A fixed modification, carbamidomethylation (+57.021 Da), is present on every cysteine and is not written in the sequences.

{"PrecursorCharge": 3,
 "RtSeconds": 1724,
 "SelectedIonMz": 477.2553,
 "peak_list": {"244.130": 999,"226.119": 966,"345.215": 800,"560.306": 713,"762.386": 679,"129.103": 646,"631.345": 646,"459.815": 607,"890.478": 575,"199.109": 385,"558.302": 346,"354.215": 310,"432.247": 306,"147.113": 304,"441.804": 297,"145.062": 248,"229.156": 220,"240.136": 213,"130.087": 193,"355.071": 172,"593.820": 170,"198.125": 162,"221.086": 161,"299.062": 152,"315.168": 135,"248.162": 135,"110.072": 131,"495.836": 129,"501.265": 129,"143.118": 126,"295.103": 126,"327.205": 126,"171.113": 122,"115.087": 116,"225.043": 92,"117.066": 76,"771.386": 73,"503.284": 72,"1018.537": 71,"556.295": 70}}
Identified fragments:
147.113: y1
248.162: y2
345.215: y3
432.247: y4
503.284: y5
560.306: y6
631.345: y7
762.386: y8
890.478: y9
1018.537: y10
558.302: y11 2+
593.820: y12 2+
145.062: b2
244.130: b3
315.168: b4
129.103: y1-H2O
130.087: y1-NH3
327.205: y3-H2O
501.265: y10-NH3 2+
226.119: b3-H2O
117.066: a2
143.118: VA-CO internal
171.113: VA internal
199.109: PT internal
354.215: PQK internal
556.295: PQKMA internal
Possible sequences:
#1 SGVAPQKMAGASPTK, 99%
PTMs: none
Theoretical neutral mass: 1428.7395 Da
Precursor error: +3.2 ppm
Matched intensity: 78%

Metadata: Sample species: Homo sapiens. Proteolysis was carried out with trypsin. Fragmentation by HCD.